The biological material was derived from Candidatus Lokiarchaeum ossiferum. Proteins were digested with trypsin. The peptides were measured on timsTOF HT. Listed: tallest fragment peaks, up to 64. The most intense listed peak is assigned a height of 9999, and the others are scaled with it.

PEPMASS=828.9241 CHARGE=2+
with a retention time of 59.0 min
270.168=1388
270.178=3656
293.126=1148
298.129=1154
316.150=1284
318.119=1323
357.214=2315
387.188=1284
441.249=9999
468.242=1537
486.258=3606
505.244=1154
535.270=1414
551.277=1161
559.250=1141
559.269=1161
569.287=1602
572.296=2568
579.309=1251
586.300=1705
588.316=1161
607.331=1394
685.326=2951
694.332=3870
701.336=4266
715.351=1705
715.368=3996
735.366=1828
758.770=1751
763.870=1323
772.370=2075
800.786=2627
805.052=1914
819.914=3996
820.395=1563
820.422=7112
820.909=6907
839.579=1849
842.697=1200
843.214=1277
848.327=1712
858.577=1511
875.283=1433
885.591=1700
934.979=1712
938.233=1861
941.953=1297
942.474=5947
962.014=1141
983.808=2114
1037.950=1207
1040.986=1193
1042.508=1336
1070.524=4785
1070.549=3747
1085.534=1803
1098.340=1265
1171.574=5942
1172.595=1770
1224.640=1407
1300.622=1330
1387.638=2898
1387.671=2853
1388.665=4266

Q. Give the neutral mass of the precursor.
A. 1655.834 Da; that is (m/z − 1.00728) times 2.

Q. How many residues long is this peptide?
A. 14 amino acid residues.

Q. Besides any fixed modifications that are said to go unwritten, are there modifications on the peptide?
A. None.

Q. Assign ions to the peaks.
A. 441.249 = y3, 572.296 = y4, 701.336 = y5, 942.474 = y7, 1070.524 = y8, 1171.574 = y9, 586.300 = y9++, 1300.622 = y10, 1387.671 = y11, 694.332 = y11++, 772.370 = y13++, 270.178 = b3, 357.214 = b4, 486.258 = b5, 715.368 = b7, 1085.534 = b10, 685.326 = y11-H2O++, 735.366 = y12-NH3++, 763.870 = y13-NH3++, 468.242 = b5-H2O, 569.287 = b6-H2O, 819.914 = precursor-H2O++, 820.395 = precursor-NH3++, 316.150 = internal VSE, 820.422 = precursor-H2O++ isotope, 1388.665 = y11 isotope

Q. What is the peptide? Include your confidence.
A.
- IGVSETQIQEMFFK (0.99)

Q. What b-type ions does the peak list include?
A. b3, b4, b5, b7 and b10.